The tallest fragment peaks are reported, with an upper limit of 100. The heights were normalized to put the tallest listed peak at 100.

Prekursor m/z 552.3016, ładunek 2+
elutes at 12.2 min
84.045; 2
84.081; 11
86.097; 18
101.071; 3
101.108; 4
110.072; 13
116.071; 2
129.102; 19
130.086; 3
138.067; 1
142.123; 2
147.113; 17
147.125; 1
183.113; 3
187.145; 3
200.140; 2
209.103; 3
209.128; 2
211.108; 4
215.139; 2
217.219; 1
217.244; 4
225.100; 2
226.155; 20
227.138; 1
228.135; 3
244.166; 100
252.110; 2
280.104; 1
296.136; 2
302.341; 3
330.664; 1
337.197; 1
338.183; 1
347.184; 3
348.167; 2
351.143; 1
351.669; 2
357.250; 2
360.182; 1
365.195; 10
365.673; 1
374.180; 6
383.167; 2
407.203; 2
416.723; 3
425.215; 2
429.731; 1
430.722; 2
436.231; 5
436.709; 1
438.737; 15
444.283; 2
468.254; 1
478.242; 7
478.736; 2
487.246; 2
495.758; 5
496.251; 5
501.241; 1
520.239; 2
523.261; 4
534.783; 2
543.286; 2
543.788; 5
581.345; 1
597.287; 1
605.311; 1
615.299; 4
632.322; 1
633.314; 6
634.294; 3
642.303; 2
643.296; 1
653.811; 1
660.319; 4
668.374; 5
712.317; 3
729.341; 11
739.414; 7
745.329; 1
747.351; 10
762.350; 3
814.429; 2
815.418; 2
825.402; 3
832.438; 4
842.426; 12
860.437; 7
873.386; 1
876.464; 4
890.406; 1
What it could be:
1) LNHASHSIPK - 99%
PTMs: none
Formula: C48H78N16O14
Bonds covered: 9 of 9
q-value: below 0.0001
Species: Giardia duodenalis
Precursor neutral mass: 1102.589 Da
Annotation: 84.081 (immonium K-NH3), 86.097 (immonium L/I), 101.108 (immonium K), 110.072 (immonium H), 129.102 (y1-H2O), 130.086 (y1-NH3), 147.113 (y1), 200.140 (a2), 209.103 (int HA), 211.108 (b2-NH3), 225.100 (int SH), 226.155 (y2-H2O), 227.138 (y2-NH3), 228.135 (b2), 244.166 (y2), 252.110 (int NH), 296.136 (int HAS), 330.664 (b6²⁺), 337.197 (a3), 338.183 (int HSI), 347.184 (b3-H2O), 348.167 (b3-NH3), 357.250 (y3), 365.195 (b3), 374.180 (b7²⁺), 383.167 (int ASHS), 425.215 (int SHSI), 429.731 (y8-H2O²⁺), 430.722 (b8²⁺), 436.231 (b4), 438.737 (y8²⁺), 444.283 (y4), 487.246 (y9-NH3²⁺), 495.758 (y9²⁺), 523.261 (b5), 543.788 (parent-NH3²⁺), 581.345 (y5), 632.322 (a6), 642.303 (b6-H2O), 643.296 (b6-NH3), 660.319 (b6), 668.374 (y6), 729.341 (b7-H2O), 739.414 (y7), 747.351 (b7), 832.438 (a8), 842.426 (b8-H2O), 860.437 (b8), 876.464 (y8)

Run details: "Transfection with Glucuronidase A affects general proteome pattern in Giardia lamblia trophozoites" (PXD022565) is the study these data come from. Organism(s): Giardia duodenalis assemblage B. Experimental condition: strain: WBC6; material: trophozoites; genotype: wild type (untransfected); medium: modified TYI-S-33. Enzymatic digestion was performed using trypsin. MS instrument: Q Exactive HF | fragmentation: HCD.